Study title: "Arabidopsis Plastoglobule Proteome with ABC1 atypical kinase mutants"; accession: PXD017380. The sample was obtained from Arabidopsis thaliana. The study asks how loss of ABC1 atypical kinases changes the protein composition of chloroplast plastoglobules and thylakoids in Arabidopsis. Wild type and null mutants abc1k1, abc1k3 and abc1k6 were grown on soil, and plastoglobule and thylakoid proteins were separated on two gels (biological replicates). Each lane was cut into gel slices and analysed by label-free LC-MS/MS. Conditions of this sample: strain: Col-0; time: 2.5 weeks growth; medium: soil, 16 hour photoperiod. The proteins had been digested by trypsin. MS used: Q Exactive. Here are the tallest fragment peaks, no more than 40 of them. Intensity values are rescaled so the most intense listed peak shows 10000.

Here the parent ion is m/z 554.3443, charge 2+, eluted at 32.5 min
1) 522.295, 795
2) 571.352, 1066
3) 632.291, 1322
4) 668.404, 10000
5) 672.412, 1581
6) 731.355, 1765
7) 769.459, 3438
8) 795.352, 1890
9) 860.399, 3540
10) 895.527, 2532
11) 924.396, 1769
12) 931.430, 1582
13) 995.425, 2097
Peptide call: LVNLPPVEVK
P(correct): 90%
Monoisotopic mass: 1106.6699 Da
Intensity explained: 43%
Bond coverage: 3 of 9
Observed mass: 1106.674 Da
Residues whose order the peaks leave open: L1-V2, N3-L4, P6-K10
Fragment matches: 571.352 (y5), 668.404 (y6), 895.527 (y8), 522.295 (internal PPVEV)